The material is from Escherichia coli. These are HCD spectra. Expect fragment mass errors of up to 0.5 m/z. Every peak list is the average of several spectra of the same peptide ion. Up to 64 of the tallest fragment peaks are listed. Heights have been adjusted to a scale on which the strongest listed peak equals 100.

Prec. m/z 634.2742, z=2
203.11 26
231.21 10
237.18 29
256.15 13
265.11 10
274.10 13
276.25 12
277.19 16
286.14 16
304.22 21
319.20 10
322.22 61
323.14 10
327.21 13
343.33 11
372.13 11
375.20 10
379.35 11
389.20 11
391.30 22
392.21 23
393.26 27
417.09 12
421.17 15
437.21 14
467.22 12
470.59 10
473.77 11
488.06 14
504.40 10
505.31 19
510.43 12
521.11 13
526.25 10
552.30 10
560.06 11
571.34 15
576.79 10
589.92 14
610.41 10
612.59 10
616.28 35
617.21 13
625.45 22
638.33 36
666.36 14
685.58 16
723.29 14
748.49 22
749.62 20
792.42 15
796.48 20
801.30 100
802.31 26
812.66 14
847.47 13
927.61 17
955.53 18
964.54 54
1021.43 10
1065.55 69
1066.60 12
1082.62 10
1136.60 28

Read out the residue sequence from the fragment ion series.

The precursor ion at m/z 634.2742 carries charge 2+, so its neutral mass is 1266.534 Da.

y series read C-terminus first; origin at water plus a proton (19.018):
y2 322.22: +303.20 = a gap that may be F + R, or M(+15.99) + R (this step gives no order)
y3 437.21: +114.99 = D
y5 638.33: +201.12 = a gap that may be N + S (this step gives no order)
y6 801.30: +162.97 = Y
y7 964.54: +163.24 = Y
y8 1065.55: +101.01 = T
y9 1136.60: +71.05 = A
Intact peptide (MH+) less the final y ion: 130.94 = M

The b series is read from the N-terminus and starts from a proton (1.007):
b2 203.11: +202.10 = a gap that may be A + M, or C + V, or D + S, or T + T (this step gives no order)
b3 304.22: +101.11 = T
b4 467.22: +163.00 = Y

From these steps alone: MATYY[201.12]D[303.20].

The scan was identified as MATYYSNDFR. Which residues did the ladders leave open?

Gap 201.12 -> SN (201.075)
Gap 303.20 -> FR (303.170)
Total: 1266.534 Da calculated, 1266.534 Da from the precursor.

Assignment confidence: 99%
Interpreted peaks:
* 203.11 = b(2)
* 276.25 = a(3)
* 286.14 = b(3)-H2O
* 304.22 = b(3)
* 322.22 = y(2)
* 437.21 = y(3)
* 467.22 = b(4)
* 625.45 = p-H2O^2+
* 638.33 = y(5)
* 801.30 = y(6)
* 802.31 = y(6) isotope
* 964.54 = y(7)
* 1065.55 = y(8)
* 1066.60 = y(8) isotope
* 1136.60 = y(9)